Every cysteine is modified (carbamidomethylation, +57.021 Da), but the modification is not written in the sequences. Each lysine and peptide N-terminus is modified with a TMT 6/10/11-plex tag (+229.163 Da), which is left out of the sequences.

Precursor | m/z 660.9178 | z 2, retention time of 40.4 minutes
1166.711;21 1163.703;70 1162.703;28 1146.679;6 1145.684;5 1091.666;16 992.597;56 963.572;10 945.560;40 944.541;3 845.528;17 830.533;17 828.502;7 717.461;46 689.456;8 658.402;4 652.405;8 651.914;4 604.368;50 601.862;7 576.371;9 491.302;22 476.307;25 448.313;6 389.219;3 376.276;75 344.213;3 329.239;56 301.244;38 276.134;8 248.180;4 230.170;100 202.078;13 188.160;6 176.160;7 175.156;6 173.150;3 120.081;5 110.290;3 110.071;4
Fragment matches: {"120.081": "imm(F)", "230.170": "cleaved tag", "276.134": "internal FQ", "301.244": "a1", "329.239": "b1", "376.276": "y1", "389.219": "internal FQL", "448.313": "a2", "476.307": "b2", "491.302": "y2", "576.371": "a3", "604.368": "b3", "651.914": "p-H2O++", "652.405": "p-NH3++", "828.502": "y5-NH3", "830.533": "b5", "845.528": "y5", "945.560": "b6", "992.597": "y6"}
Call: VFQLLDK
Conf.: confident
Lower-ranked matches: none in contention
Modified residues: only the fixed ones | Precursor error: -0.6 ppm | Matched intensity: 67% | Bonds covered: 5 of 6 | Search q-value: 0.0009 | Neutral mass: 1319.821 Da

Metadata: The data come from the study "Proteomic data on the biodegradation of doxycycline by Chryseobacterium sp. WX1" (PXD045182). The analysed material came from Chryseobacterium sp. P567. Experimental condition: strain: WX1; material: cells; time: 24 h; medium: doxycycline degradation medium. The proteins were cleaved with trypsin. Instrument used: Orbitrap Exploris 480. Fragmentation used: HCD.